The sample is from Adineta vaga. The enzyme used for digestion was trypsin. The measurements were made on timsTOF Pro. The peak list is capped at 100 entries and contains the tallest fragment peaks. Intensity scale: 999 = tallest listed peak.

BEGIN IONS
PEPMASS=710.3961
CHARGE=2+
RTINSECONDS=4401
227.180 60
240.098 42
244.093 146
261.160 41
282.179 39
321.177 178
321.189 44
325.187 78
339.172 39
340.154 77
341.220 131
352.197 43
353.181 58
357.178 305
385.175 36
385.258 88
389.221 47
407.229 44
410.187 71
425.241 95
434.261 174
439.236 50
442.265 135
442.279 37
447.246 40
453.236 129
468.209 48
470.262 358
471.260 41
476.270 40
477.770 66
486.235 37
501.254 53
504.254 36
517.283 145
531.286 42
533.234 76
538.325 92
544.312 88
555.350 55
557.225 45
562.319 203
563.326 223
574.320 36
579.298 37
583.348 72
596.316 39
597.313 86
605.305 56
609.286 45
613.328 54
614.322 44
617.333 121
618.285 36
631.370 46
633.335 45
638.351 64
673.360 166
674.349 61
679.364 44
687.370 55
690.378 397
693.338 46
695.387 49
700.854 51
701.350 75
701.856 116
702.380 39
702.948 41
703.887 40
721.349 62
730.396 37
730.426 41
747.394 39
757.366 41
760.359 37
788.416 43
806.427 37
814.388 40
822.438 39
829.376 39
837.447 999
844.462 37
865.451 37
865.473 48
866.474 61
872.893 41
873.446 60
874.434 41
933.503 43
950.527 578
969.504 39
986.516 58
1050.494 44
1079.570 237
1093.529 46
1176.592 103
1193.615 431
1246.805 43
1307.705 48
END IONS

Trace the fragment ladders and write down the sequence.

The precursor appears at m/z 710.3961 with charge 2+; its neutral mass is 1418.778 Da.

y ions in order from the C-terminus, measured from water plus a proton (19.018):
y? 321.177: +302.159 = an unread stretch
y? 434.261: +113.084 = L/I
y? 562.319: +128.058 = Q
y? 690.378: +128.059 = Q
y? 837.447: +147.069 = F
y? 950.527: +113.080 = L/I
y? 1079.570: +129.043 = E
y? 1193.615: +114.045 = N
Mass difference, last y ion to MH+: 226.17 = a mass that would fit L/I + L/I

With a proton (1.007) as the starting point, the b ladder from the N-terminus reads:
b? 341.220: +340.213 = an unread stretch
b? 470.262: +129.042 = E
b? 583.348: +113.086 = L/I

Sequence with mass gaps: [gap 226.17]NELFQQL[gap 302.159]. Mass does not tell L from I, so L stands for either.

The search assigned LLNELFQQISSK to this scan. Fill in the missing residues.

Gap 226.17 -> LL (226.168)
Gap 302.159 -> SSK (302.159)
Total: 1418.777 Da calculated, 1418.778 Da from the precursor.

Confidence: very likely, 95%
Ion assignments: NE internal (244.093), LF internal (261.160), y3 (321.177), b3 (341.220), LNE internal (357.178), LFQ internal (389.221), y4 (434.261), a4 (442.265), b4-NH3 (453.236), b4 (470.262), y9-H2O++ (531.286), y5-H2O (544.312), a5 (555.350), y5 (562.319), b5 (583.348), y10++ (597.313), y6-NH3 (673.360), y6 (690.378), y7 (837.447), y8-NH3 (933.503), y8 (950.527), b8-NH3 (969.504), y9 (1079.570), y10-NH3 (1176.592), y10 (1193.615)